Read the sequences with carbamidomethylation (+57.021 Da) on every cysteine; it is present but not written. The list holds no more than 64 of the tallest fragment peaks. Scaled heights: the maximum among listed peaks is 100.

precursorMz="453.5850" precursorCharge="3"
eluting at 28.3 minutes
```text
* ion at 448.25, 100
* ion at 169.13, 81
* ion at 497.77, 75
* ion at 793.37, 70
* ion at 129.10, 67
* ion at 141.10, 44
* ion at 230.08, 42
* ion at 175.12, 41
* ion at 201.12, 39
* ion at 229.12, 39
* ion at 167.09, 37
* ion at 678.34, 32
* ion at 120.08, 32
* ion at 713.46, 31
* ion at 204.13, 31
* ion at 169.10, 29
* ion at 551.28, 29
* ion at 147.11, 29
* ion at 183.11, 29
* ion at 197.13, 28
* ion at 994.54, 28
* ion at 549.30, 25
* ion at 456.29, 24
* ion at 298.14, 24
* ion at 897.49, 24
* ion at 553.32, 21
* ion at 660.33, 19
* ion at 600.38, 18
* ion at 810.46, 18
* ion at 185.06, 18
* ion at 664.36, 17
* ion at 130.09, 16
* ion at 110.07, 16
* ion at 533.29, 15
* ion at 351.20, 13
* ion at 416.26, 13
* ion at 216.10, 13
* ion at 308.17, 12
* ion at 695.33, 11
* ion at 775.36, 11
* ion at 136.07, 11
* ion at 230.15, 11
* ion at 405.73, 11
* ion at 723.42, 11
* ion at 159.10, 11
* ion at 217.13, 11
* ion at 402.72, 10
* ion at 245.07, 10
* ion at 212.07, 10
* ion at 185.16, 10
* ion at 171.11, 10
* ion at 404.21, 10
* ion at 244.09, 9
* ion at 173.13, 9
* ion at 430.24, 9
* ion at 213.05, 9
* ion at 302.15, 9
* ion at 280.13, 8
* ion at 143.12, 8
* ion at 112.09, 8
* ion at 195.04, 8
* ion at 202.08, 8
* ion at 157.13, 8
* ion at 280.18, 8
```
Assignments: 175.12 [y1 +R]; 416.26 [y4 +AAV]; 553.32 [y5 +H]; 723.42 [y7 +GL]; 810.46 [y8 +S]; 405.73 [y8^2]; 897.49 [y9 +S]; 994.54 [y10 +P]; 497.77 [y10^2]; 533.29 [y11^2 +A]; 197.13 [b2 +PV]; 549.30 [b6]; 169.13 [a2]; 308.17 [internal GLH]; 110.07 [imm(H)]; 112.09 [imm(R-NH3)]
Best candidate: PVPAPSSGLHAAVR (confidence 0.99)
Elemental formula: C60H99N19O17
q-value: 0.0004
Protein: NHS-like protein 3 (NHSL3, Q9P206)
Protein's organism: Homo sapiens
Peptide ends: one end was not made by the enzyme
Order taken from the database: P1-V2, G8-L9, A11-V13

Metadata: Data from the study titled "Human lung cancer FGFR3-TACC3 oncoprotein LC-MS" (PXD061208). This one is from Homo sapiens. Sample conditions: strain: A549; material: cell lysate immunoprecipitate; extract: anti-FLAG immunoprecipitation. Enzyme used for proteolysis: trypsin. Tandem mass spectra were obtained on Orbitrap Exploris 480 by means of HCD fragmentation.